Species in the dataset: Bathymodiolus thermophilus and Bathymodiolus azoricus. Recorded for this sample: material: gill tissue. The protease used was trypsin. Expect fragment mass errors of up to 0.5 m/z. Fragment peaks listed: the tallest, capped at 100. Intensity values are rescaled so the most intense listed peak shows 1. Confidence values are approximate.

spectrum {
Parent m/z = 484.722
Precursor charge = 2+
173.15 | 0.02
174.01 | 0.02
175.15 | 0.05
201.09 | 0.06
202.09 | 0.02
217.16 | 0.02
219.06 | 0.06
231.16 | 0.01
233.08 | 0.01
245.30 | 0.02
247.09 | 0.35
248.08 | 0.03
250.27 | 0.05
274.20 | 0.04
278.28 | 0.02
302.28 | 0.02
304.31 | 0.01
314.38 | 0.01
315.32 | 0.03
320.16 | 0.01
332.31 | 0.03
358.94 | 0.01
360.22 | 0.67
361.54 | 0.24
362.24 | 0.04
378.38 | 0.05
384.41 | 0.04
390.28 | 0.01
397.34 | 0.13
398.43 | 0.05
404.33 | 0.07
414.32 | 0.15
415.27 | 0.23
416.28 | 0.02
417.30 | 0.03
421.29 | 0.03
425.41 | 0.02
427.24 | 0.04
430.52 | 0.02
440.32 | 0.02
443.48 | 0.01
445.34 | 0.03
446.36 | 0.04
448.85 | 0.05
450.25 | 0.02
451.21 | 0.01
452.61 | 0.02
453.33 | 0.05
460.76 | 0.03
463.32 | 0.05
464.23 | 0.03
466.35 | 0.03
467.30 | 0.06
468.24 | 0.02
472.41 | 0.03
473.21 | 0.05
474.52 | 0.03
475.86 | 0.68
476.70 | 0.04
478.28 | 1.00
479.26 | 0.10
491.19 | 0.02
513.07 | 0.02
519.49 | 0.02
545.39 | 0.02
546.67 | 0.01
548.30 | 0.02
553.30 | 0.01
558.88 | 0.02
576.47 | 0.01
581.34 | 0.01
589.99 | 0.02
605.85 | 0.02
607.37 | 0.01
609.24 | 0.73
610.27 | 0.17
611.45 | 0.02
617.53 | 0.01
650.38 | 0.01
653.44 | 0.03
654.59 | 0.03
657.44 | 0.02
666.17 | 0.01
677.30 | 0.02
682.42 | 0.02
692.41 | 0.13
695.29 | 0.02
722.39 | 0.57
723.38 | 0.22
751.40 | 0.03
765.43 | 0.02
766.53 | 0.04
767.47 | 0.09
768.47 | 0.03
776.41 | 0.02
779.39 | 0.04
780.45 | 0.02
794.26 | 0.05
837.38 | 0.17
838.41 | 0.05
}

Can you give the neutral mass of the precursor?
Computed: 967.429 Da. Method: (m/z − 1.00728) × 2.

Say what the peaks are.
175.15 -> y1; 219.06 -> a2; 247.09 -> b2; 274.20 -> y2; 360.22 -> b3; 361.54 -> y6++; 421.29 -> y3; 473.21 -> b4-H2O; 475.86 -> p-H2O++; 478.28 -> y4; 479.26 -> y4 iso1; 609.24 -> y5; 610.27 -> y5 iso1; 695.29 -> b6; 722.39 -> y6; 723.38 -> y6 iso1; 794.26 -> b7; 837.38 -> y7; 838.41 -> y7 iso1

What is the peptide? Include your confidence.
* MDLMGM[Oxidation]VR (0.99)